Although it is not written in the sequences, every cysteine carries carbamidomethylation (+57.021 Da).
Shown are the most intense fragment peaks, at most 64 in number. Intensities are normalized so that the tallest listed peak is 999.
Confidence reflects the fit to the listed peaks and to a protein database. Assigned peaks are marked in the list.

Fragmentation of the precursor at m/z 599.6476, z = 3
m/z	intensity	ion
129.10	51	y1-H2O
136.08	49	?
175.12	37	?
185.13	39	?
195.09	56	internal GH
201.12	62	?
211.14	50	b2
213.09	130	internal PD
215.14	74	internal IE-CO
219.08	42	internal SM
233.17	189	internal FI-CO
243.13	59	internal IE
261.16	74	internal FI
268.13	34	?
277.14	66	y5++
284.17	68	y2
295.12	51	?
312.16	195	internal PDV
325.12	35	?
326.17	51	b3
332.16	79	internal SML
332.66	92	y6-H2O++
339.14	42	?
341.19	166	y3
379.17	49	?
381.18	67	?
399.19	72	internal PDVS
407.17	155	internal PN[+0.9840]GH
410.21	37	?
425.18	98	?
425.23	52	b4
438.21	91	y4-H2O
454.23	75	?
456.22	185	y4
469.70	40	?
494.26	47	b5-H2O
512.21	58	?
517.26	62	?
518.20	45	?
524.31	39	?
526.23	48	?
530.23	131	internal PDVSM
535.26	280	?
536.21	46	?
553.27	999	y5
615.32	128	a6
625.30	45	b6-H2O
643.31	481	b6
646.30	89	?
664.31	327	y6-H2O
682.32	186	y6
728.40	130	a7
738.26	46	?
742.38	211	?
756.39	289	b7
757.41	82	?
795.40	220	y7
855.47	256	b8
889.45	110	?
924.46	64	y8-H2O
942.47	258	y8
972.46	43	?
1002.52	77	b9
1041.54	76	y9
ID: IPDVSMLVFIEPN[+0.9840]GHK (95%)
Mass error: +1.7 ppm
Share of listed intensity explained: 75%
Protein match: PTS system, glucose subfamily, IIA component (ptbA, B0MHY1)
Protein positions: 125-140
Observed mass: 1795.921 Da
Stretches of unproven order: I1-P2, S5-M6, H15-K16

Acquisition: Organisms in this study: Anaerostipes caccae and Pseudoramibacter alactolyticus. Conditions of this sample: material: cells; time: mid-exponential phase. Peptides were produced with trypsin as the protease. The measurements used Q Exactive as the mass spectrometer and HCD for fragmentation.